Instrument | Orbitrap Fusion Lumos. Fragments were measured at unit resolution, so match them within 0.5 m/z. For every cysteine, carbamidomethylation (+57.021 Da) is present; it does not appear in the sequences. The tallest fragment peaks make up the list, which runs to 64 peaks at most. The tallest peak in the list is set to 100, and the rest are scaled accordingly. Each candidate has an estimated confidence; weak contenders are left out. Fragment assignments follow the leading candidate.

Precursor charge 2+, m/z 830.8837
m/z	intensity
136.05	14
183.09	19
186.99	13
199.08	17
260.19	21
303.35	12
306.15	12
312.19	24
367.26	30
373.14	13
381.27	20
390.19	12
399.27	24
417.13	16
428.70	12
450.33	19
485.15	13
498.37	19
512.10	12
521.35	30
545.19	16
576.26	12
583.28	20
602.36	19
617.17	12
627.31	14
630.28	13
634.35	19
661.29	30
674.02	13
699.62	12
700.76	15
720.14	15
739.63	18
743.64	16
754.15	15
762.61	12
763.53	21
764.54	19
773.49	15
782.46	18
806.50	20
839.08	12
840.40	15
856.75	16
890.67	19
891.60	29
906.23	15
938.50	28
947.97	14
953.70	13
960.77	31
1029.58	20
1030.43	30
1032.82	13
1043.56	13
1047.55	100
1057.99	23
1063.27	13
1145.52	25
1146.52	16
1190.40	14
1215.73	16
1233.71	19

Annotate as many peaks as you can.
450.33 is y3+ | 521.35 is y4+ | 634.35 is y5+ | 762.61 is y6+ | 891.60 is y7+ | 1145.52 is y9+ | 417.13 is b4+ | 960.77 is y8-H3PO4+ | 1047.55 is y9-H3PO4+ | 1233.71 is y11-H3PO4+ | 199.08 is b2-H2O+ | 312.19 is b3-H2O+ | 399.27 is b4-H2O+ | 498.37 is b5-H2O+

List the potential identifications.
ESISVSS[Phospho]EQLAQFR (good); or ESISVS[Phospho]SEQLAQFR (speculative)
Positional isomers that this scan does not fully resolve.